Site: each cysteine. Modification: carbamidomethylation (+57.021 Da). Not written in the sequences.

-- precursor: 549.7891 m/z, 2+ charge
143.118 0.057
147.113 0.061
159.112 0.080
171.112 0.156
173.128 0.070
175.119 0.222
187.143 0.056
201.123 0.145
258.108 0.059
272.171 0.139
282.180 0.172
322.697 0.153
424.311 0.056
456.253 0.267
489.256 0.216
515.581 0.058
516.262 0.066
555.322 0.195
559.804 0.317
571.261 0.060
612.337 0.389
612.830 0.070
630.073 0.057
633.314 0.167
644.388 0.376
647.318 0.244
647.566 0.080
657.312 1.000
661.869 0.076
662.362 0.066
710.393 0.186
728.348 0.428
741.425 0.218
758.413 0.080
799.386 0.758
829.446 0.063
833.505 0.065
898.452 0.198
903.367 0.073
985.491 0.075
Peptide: LSVAAPCQPR (99%)
Modified residues: only the fixed ones
Chemical formula: C46H79N15O14S
Calculated monoisotopic mass: 1097.5652 Da
Error: -1.4 ppm
Bond coverage: 7 of 9
Taxon: Homo sapiens
Identified fragments:
- internal VA-CO, 143.118
- internal VA, 171.112
- a2, 173.128
- y1, 175.119
- b2, 201.123
- y2, 272.171
- b3-H2O, 282.180
- y5, 657.312
- y6, 728.348
- y7, 799.386
- y8, 898.452
- y9, 985.491

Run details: This sample is of Homo sapiens origin. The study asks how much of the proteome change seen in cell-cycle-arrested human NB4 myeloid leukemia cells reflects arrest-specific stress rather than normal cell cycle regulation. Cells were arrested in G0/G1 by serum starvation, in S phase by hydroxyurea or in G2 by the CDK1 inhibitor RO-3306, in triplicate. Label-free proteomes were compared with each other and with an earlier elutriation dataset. Conditions of this sample: strain: NB4; material: cells; medium: RPMI-1640; method: label-free nanoLC-MS/MS, Q Exactive, Top10 HCD. Proteins were cut into peptides with trypsin. Precursor fragmentation: HCD.